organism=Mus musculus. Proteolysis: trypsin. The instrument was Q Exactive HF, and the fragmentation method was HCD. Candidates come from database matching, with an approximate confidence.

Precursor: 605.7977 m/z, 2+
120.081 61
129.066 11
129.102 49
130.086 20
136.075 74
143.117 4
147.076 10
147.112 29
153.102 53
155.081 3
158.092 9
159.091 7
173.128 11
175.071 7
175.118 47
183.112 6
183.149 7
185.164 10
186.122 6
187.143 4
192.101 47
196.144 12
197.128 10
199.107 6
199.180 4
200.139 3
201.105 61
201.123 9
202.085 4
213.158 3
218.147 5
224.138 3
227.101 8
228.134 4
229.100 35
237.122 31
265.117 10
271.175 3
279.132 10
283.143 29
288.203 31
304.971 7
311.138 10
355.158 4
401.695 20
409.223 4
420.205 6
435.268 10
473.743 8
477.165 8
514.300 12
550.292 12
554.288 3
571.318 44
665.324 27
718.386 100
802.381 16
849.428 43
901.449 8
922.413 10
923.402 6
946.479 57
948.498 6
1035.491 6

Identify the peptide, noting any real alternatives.
YTPMFGPEIR
P(correct): 99%

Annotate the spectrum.
120.081,Imm-F
136.075,Imm-Y
155.081,int. GP
158.092,y1-NH3
175.118,y1
199.107,int. TP
201.105,int. PM-CO
227.101,int. PE
229.100,int. PM
237.122,a2
265.117,b2
271.175,y2-NH3
288.203,y2
473.743,y8 2+
514.300,y4
554.288,y5-NH3
571.318,y5
718.386,y6
849.428,y7
923.402,b8
946.479,y8